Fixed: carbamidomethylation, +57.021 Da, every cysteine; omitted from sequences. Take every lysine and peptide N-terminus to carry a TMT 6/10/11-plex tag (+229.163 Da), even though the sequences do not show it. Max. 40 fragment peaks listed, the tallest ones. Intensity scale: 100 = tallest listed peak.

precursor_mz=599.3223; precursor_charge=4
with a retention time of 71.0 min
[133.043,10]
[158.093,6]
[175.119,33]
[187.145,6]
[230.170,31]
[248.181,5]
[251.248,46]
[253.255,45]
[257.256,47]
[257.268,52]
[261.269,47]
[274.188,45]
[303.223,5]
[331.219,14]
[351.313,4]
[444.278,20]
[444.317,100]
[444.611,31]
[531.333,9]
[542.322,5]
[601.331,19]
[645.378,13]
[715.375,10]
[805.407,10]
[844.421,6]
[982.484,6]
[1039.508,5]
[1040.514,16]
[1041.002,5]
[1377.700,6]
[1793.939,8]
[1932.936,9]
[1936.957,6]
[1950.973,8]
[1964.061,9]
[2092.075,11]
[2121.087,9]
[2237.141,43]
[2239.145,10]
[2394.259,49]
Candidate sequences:
- TISNCMTKRENPTEVR [0.99]
Chemical formula: C93[13C]8H174N28[15N]2O32S2
Calculated monoisotopic mass: 2393.2561 Da
Precursor mass error: +1.7 ppm
Explained intensity: 35%
Bond coverage: 10 of 15
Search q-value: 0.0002
Order not fixed by the main ion series: M6-R9, P12-E14
Assignments:
  175.119 y1
  274.188 y2
  601.331 y5
  715.375 y6
  844.421 y7
  1950.973 y14
  331.219 b1
  531.333 b3
  645.378 b4
  805.407 b5
  1793.939 b11
  2121.087 b14
  158.093 y1-NH3
  303.223 a1
  2394.259 prec
  133.043 Imm-C(cam)
  230.170 intact tag

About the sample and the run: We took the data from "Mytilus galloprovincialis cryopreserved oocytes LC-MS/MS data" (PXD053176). Derived from Mytilus galloprovincialis. Experimental condition: material: oocytes; multiplexed conditions: seawater control, DMSO 1.5 M, ethylene glycol 1.5 M, each cryoprotectant with flash freezing or monitored slow freezing; fraction: 6. Peptides were generated by digestion with trypsin. The instrument in this experiment was LTQ Orbitrap Elite.